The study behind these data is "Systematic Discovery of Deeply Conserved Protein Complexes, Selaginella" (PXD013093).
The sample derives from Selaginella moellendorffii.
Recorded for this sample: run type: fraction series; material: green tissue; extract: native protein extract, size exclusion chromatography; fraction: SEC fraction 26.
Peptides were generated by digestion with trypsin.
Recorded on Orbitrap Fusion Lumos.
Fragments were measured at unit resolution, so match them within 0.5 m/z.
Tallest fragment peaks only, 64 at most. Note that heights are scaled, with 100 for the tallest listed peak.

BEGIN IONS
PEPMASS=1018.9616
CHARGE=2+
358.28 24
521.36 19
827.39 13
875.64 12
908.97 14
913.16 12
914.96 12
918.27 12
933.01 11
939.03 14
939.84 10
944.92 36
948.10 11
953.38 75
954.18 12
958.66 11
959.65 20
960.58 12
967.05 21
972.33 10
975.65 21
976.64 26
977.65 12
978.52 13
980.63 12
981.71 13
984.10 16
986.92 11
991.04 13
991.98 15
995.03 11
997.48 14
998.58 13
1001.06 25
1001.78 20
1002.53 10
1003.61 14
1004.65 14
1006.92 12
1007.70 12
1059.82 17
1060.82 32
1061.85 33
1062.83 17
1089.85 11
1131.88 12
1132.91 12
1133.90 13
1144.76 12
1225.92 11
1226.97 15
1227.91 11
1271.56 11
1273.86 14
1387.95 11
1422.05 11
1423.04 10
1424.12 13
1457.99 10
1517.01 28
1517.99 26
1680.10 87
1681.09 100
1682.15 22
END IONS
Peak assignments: 358.28 [y4], 521.36 [y5], 1271.56 [y11], 1457.99 [y12], 1144.76 [b9], 1273.86 [b10], 1387.95 [b11], 1517.01 [b12], 1680.10 [b13], 953.38 [b16²⁺], 875.64 [y8-H2O], 1517.99 [b12 isotope], 1681.09 [b13 isotope]
Putative peptide: GYYPVWQHLENEYPGAN, secure
Calculated mass: 2035.9064 Da; Bonds covered: 8 of 16; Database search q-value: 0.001